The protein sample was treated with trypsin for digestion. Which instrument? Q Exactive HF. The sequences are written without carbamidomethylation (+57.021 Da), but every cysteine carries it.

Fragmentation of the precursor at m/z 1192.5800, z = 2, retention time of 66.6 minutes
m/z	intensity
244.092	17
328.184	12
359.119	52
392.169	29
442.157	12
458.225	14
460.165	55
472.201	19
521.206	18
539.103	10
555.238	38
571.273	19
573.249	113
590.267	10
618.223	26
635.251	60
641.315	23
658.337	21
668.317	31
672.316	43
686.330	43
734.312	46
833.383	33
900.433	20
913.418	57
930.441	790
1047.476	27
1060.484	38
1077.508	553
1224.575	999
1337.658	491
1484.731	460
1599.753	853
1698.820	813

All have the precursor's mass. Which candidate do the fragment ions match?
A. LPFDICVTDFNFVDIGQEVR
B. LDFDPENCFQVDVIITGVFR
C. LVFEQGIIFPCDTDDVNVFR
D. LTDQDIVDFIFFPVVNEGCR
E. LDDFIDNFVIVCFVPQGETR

Option D: LTDQDIVDFIFFPVVNEGCR. Match counts for b and y ions: 0 for A, 0 for B, 0 for C, 16 for D and 1 for E.

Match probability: 99%
Fragment matches:
m/z 244.092: internal-DQ
m/z 328.184: internal-DIV
m/z 359.119: internal-DQD
m/z 392.169: y3
m/z 458.225: b4
m/z 460.165: internal-TDQD
m/z 472.201: internal-DQDI
m/z 521.206: y4
m/z 555.238: b5-H2O
m/z 573.249: b5
m/z 618.223: y5-NH3
m/z 635.251: y5
m/z 658.337: a6
m/z 668.317: b6-H2O
m/z 686.330: b6
m/z 734.312: y6
m/z 833.383: y7
m/z 900.433: b8
m/z 913.418: y8-NH3
m/z 930.441: y8
m/z 1060.484: y9-NH3
m/z 1077.508: y9
m/z 1224.575: y10
m/z 1337.658: y11
m/z 1484.731: y12
m/z 1599.753: y13
m/z 1698.820: y14